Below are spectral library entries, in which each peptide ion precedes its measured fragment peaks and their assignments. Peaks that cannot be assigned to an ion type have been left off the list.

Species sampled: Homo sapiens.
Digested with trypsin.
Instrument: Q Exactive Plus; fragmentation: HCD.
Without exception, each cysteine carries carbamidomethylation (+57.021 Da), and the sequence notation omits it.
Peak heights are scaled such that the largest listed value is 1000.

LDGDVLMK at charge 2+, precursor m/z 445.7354
1) 129.103 : 80 <y1-H2O>
2) 130.086 : 80 <y1-NH3>
3) 147.113 : 151 <y1>
4) 201.123 : 287 <a2>
5) 229.118 : 208 <b2>
6) 272.123 : 115 <int. GDV>
7) 278.153 : 261 <y2>
8) 288.085 : 46 <int. DGD>
9) 328.186 : 25 <int. DVL>
10) 385.208 : 84 <int. GDVL>
11) 387.150 : 124 <int. DGDV>
12) 391.237 : 180 <y3>
13) 472.241 : 38 <a5>
14) 482.229 : 35 <b5-H2O>
15) 490.304 : 107 <y4>
16) 500.234 : 155 <b5>
17) 605.334 : 32 <y5>
18) 662.354 : 621 <y6>
19) 759.368 : 97 <y7-H2O>
20) 777.380 : 1000 <y7>
P(correct): 99%

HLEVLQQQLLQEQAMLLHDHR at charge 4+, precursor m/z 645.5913
1) 110.071 : 247 <imm. H>
2) 175.118 : 256 <y1>
3) 215.139 : 160 <int. LE-CO>
4) 242.150 : 298 <int. LQ>
5) 243.133 : 259 <int. LE>
6) 251.149 : 202 <b2>
7) 257.124 : 253 <int. QQ>
8) 296.676 : 171 <b5++>
9) 312.178 : 970 <y2>
10) 360.704 : 263 <b6++>
11) 380.193 : 155 <b3>
12) 424.734 : 241 <b7++>
13) 427.201 : 171 <y3>
14) 479.261 : 770 <b4>
15) 488.764 : 204 <b8++>
16) 564.263 : 297 <y4>
17) 592.344 : 1000 <b5>
18) 616.307 : 132 <y10-H2O++>
19) 625.309 : 319 <y10++>
20) 677.345 : 310 <y5>
21) 680.336 : 173 <y11-H2O++>
22) 680.826 : 476 <y11-NH3++>
23) 689.338 : 469 <y11++>
24) 720.403 : 602 <b6>
25) 745.879 : 906 <y12++>
26) 790.425 : 238 <y6>
27) 802.423 : 488 <y13++>
28) 848.460 : 254 <b7>
29) 866.449 : 180 <y14++>
30) 921.473 : 246 <y7>
31) 922.473 : 277 <y7 isotope>
32) 976.519 : 292 <b8>
33) 992.506 : 226 <y8>
34) 1120.557 : 148 <y9>
P(correct): 99%

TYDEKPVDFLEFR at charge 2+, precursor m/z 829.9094
1) 120.080 : 43 <imm. F>
2) 136.076 : 45 <imm. Y>
3) 175.119 : 74 <y1>
4) 237.123 : 176 <a2>
5) 245.076 : 68 <int. DE>
6) 265.119 : 94 <b2>
7) 322.188 : 62 <y2>
8) 355.164 : 32 <int. DEK-H2O>
9) 362.133 : 28 <b3-H2O>
10) 373.172 : 40 <int. DEK>
11) 380.145 : 169 <b3>
12) 481.191 : 40 <a4>
13) 509.187 : 92 <b4>
14) 511.770 : 53 <y8++>
15) 575.817 : 76 <y9++>
16) 619.280 : 26 <b5-H2O>
17) 697.851 : 77 <y11++>
18) 711.387 : 125 <y5>
19) 779.389 : 54 <y12++>
20) 820.905 : 59 <precursor-H2O++>
21) 826.409 : 57 <y6>
22) 925.488 : 44 <y7>
23) 1022.530 : 1000 <y8>
24) 1150.624 : 93 <y9>
25) 1190.582 : 31 <b10-H2O>
26) 1279.657 : 45 <y10>
27) 1394.688 : 50 <y11>
P(correct): 99%